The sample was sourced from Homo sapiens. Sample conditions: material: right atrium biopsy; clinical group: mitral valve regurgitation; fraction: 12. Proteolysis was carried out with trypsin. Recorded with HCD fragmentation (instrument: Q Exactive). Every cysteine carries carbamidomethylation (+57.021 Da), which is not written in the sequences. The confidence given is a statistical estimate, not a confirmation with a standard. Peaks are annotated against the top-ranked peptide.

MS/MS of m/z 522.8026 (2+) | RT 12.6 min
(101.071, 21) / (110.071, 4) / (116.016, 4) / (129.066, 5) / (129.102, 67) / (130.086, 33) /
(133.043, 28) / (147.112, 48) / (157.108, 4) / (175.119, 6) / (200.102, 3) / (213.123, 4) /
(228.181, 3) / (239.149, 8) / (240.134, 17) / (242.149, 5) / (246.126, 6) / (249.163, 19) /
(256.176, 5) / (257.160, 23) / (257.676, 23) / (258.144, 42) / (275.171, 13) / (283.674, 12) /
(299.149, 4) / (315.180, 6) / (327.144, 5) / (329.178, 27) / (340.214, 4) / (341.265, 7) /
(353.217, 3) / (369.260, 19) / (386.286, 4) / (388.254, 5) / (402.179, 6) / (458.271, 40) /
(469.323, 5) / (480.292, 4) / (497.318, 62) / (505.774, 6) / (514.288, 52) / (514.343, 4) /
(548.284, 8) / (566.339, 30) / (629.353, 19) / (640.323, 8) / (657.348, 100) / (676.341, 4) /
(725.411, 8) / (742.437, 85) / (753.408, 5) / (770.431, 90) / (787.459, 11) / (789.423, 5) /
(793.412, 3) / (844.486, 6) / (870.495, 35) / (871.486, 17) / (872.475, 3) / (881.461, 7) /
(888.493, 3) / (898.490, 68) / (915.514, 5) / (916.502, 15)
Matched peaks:
  147.112 y1 +K
  275.171 y2 +Q
  388.254 y3 +L
  548.284 y4 +C
  676.341 y5 +Q
  789.423 y6 +I
  888.493 y7 +V
  256.176 b2 +RV
  369.260 b3 +I
  497.318 b4 +Q
  249.163 b4++
  657.348 b5 +C
  329.178 b5++
  770.431 b6 +L
  898.490 b7 +Q
  129.102 y1-H2O
  130.086 y1-NH3
  257.160 y2-H2O
  258.144 y2-NH3
  239.149 b2-NH3
  480.292 b4-NH3
  640.323 b5-NH3
  753.408 b6-NH3
  881.461 b7-NH3
  228.181 a2
  341.265 a3
  469.323 a4
  629.353 a5
  742.437 a6
  870.495 a7
  514.288 prec-NH3++
  242.149 int. IQ
  402.179 int. IQC
  101.071 imm Q
  133.043 imm C(cam)
Peptide matches:
1. RVIQCLQK, probability 0.99
Error: -0.3 ppm
Cleavages seen: 7 of 7
Taxon: Homo sapiens
Measured neutral mass: 1043.591 Da
Order not fixed by the main ion series: none